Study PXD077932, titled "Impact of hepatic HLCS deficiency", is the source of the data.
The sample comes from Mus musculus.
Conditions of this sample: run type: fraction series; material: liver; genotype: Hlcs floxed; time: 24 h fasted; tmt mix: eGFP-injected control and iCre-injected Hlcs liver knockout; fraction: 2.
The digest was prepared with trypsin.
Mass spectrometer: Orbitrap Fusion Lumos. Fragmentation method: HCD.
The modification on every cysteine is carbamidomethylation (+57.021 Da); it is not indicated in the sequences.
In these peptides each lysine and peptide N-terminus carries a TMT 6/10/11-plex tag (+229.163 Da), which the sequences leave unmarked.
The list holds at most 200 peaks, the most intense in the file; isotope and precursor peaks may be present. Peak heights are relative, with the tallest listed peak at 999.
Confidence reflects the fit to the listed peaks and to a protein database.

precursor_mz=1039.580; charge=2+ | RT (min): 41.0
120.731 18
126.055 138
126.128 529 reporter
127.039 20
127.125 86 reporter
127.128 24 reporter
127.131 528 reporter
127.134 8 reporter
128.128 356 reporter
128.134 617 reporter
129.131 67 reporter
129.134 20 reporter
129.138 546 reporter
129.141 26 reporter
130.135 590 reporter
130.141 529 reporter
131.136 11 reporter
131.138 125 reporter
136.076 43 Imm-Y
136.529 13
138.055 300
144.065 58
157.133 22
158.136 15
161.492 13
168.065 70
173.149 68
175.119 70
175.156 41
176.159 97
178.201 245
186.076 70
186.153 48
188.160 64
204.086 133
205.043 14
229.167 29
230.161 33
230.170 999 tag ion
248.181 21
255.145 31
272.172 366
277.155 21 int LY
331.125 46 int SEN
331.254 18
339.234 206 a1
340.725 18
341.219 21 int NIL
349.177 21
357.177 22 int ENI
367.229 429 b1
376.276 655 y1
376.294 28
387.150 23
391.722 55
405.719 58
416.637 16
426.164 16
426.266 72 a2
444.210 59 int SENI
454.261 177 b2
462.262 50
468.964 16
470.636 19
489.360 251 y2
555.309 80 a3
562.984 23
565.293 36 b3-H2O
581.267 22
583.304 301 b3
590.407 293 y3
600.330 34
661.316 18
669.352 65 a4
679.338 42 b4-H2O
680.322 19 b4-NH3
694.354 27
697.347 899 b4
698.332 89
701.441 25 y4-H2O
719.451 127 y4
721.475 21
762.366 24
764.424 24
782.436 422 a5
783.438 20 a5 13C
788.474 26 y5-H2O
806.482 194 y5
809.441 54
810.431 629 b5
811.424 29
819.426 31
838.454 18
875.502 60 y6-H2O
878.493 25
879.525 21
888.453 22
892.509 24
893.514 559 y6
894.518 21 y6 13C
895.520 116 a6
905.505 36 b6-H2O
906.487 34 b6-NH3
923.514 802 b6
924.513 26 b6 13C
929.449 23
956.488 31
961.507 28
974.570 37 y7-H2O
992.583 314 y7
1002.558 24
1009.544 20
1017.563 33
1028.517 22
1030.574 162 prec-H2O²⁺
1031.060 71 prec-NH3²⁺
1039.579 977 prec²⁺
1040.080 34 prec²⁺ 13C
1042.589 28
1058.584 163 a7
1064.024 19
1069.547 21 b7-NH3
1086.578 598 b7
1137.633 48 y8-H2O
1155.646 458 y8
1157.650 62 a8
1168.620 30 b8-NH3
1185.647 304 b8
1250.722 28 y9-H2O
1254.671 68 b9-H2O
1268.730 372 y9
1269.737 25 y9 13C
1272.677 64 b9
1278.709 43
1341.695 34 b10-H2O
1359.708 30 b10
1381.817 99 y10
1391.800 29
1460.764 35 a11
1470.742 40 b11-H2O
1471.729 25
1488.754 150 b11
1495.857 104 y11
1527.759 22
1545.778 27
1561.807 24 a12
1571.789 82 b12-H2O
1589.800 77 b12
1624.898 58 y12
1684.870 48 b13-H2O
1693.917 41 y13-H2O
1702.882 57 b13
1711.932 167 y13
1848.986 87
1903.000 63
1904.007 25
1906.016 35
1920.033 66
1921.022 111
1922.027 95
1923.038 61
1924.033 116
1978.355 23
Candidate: HSENILYVSSETIK
Confidence in the match: 0.99
Mods: only the fixed ones
Molecular formula: C87[13C]8H154N20[15N]2O29
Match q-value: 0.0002
From protein: Glycine N-acyltransferase (Glyat, Q91XE0)
Residues: 128-141
Organism: Mus musculus
Precursor neutral mass: 2077.145 Da
Order not fixed by the main ion series: none